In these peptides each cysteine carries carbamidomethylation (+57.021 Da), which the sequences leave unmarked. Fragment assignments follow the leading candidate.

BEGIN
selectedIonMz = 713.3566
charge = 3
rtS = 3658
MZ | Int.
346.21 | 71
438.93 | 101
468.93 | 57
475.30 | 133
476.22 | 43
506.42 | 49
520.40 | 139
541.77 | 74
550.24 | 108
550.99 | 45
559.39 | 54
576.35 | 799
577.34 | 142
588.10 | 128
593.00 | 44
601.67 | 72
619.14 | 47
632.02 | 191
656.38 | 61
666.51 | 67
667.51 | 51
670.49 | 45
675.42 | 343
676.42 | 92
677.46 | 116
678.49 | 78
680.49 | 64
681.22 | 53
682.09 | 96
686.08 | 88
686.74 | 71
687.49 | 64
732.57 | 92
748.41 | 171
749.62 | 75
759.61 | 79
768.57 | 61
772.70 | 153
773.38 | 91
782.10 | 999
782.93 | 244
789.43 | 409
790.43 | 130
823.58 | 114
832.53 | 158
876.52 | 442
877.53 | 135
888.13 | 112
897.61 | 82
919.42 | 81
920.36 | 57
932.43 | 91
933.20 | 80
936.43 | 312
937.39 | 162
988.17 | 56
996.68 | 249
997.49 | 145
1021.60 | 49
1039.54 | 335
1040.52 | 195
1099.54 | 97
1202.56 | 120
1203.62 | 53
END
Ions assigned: y3 (346.21), y4 (475.30), y5 (576.35), y6 (675.42), y7 (789.43), y8 (936.43), y8²⁺ (468.93), y9 (1099.54), y9²⁺ (550.24), y10²⁺ (632.02), b6 (677.46), b7 (748.41), b8 (876.52), b8²⁺ (438.93), b9 (1039.54), b9²⁺ (520.40), b10 (1202.56), b12²⁺ (732.57), b13²⁺ (782.10), b14²⁺ (832.53), b17²⁺ (996.68), y5-NH3 (559.39), y8-NH3 (919.42), b9-H2O (1021.60), b11-H2O²⁺ (666.51), b14-H2O²⁺ (823.58), b15-H2O²⁺ (888.13), b16²⁺ or y16-H2O²⁺ (932.43), y4 isotope (476.22), y5 isotope (577.34), y6 isotope (676.42), y7 isotope (790.43), b8 isotope (877.53), y8-NH3 isotope (920.36), y8 isotope (937.39), b9 isotope (1040.52), b10 isotope (1203.62)
Peptide call: (+42.01)-LTLHGLAQYYM(+15.99)NVTEAQK (prob. 60%)

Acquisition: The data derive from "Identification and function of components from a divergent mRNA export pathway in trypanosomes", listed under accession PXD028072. Sample organism: Trypanosoma cruzi Dm28c. Recorded for this sample: strain: Dm28c; treatment: pull-down bait TcSub2. The digest was prepared with trypsin. The mass spectrometer was LTQ Orbitrap XL ETD. Fragment masses are of low resolution, good to about 0.5 m/z.